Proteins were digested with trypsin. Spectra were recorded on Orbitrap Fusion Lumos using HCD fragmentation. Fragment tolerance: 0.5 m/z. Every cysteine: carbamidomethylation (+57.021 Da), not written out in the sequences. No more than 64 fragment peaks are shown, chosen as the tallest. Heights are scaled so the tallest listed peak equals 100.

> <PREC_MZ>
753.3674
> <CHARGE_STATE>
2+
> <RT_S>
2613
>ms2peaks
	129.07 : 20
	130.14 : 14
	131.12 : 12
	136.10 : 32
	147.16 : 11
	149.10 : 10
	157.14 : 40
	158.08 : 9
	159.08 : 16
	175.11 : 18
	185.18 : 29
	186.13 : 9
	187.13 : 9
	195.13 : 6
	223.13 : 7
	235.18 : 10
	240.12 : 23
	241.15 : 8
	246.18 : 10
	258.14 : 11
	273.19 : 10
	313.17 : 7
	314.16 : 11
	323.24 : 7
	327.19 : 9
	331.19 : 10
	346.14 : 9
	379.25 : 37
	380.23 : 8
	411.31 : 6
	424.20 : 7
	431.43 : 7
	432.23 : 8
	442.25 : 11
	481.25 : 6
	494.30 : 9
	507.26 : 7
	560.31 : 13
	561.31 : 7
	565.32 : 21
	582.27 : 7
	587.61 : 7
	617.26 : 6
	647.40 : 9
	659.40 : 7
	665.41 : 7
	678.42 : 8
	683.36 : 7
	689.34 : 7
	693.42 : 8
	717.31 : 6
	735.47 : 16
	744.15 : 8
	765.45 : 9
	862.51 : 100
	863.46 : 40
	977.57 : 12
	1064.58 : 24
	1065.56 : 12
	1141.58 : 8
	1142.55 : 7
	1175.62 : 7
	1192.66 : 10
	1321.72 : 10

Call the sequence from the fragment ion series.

Given a precursor m/z of 753.3674 and a charge of 2+, the neutral mass equals 1504.720 Da.

y series read C-terminus first; origin at water plus a proton (19.018):
y1 175.11: +156.09 = R
y3 379.25: +204.14 = a mass that would fit F + G, or G + M(+15.99)
y4 494.30: +115.05 = D
y5 565.32: +71.02 = A
y6 678.42: +113.10 = L/I
y7 765.45: +87.03 = S
y8 862.51: +97.06 = P
y9 977.57: +115.06 = D
y10 1064.58: +87.01 = S
y11 1192.66: +128.08 = K/Q
y12 1321.72: +129.06 = E
From the last y ion to the intact peptide (MH+): 184.01 = a mass that would fit A + L/I, or P + S

b series | from N-terminus | start H+ (1.007):
b2 185.18: +184.17 = a mass that would fit A + L/I, or P + S
b3 314.16: +128.98 = E
b4 442.25: +128.09 = K/Q

These steps get as far as <184.17>E(K/Q)SDPSLAD<204.14>R, leaving the gaps open. Read L as L or I.

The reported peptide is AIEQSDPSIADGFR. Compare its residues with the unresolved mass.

AI weighs 184.121, for the gap of 184.17.
GF weighs 204.090, for the gap of 204.14.
Its calculated mass is 1504.716 Da, and the precursor gives 1504.720.

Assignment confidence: 99%
What each peak is:
* 862.51 = y8
* 863.46 = y8+i
* 157.14 = a2
* 379.25 = y3
* 185.18 = b2
* 1064.58 = y10
* 565.32 = y5
* 175.11 = y1
* 1065.56 = y10+i
* 977.57 = y9
* 314.16 = b3
* 442.25 = b4
* 1192.66 = y11
* 1321.72 = y12
* 494.30 = y4
* 765.45 = y7
* 678.42 = y6
* 380.23 = y3+i
* 424.20 = b4-H2O
* 1175.62 = y11-NH3